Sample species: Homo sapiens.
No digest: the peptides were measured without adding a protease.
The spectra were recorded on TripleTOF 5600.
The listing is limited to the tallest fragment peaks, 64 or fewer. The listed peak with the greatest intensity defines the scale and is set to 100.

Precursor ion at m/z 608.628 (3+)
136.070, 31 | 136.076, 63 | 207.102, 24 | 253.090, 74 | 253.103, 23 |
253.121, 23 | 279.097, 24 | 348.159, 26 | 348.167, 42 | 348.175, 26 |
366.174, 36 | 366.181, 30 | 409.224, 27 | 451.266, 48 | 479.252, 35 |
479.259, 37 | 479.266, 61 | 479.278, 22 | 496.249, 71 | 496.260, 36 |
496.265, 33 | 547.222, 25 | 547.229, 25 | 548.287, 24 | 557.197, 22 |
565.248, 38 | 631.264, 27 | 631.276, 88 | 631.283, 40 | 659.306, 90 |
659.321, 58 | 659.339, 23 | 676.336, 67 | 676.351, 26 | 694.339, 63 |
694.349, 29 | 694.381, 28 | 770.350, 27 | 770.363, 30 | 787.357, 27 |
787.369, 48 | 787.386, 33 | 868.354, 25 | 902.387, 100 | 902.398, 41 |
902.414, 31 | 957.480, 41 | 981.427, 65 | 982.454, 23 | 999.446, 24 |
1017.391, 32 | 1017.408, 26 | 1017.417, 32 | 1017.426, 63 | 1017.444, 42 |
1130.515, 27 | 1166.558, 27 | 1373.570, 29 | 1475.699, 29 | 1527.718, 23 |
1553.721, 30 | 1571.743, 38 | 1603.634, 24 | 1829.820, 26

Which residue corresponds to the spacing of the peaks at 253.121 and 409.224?
Gap 156.103: arginine (R), residue mass 156.101.

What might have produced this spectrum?
HDLLSQLDDQYSRFS [firm, 99%]

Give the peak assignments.
b2+ 253.09; y4+ 496.25; b6-H2O+ 676.34; y8+ 1017.43; Imm-Y 136.08; y5+ 659.32; y6+ 787.37; a4+ 451.27; b3-H2O+ 348.17; y7+ 902.40; b13+ 1571.74; b4+ 479.26; b3+ 366.17; b13-H2O+ 1553.72; b6+ 694.35; y9+ 1130.52; y3+ 409.22; y6-NH3+ 770.35; b5-H2O+ 548.29; y2+ 253.12

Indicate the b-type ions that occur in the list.
b2, b3, b4, b6 and b13.

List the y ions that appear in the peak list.
y2, y3, y4, y5, y6, y7, y8 and y9.